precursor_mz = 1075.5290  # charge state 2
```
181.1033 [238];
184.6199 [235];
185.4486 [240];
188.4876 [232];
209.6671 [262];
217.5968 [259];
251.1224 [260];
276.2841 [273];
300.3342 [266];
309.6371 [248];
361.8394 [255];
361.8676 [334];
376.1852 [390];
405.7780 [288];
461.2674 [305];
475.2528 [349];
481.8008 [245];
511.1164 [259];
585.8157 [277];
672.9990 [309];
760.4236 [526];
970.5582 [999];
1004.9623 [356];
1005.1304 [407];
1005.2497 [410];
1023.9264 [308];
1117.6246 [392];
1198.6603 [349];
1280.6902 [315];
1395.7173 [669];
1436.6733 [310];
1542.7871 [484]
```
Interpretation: MFTDLFDYFPITALVDNK
Conf.: 90%
Modifications: none
Matched intensity: 40%
Backbone bonds with an ion: 8 of 17
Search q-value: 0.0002
Protein: Serine/threonine-protein phosphatase PP2A-1 catalytic subunit (PPH21, P23594)
Protein's organism: Saccharomyces cerevisiae
Observed mass: 2149.043 Da
Stretches of unproven order: M1-L5, P10-I11, T12-L14, D16-K18
Explained peaks: a2 (251.1224), y3 (376.1852), y4 (475.2528), y7 (760.4236), y9 (970.5582), y10 (1117.6246), y11 (1280.6902), y12 (1395.7173), y13 (1542.7871)

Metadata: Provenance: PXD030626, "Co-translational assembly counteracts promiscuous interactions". Species sampled: Saccharomyces cerevisiae. Recorded for this sample: material: affinity pull-down eluate. Cleavage enzyme: trypsin. Instrument | Orbitrap Fusion Lumos. Processing: isotope clusters collapsed and converted to charge 1; other peaks left as measured.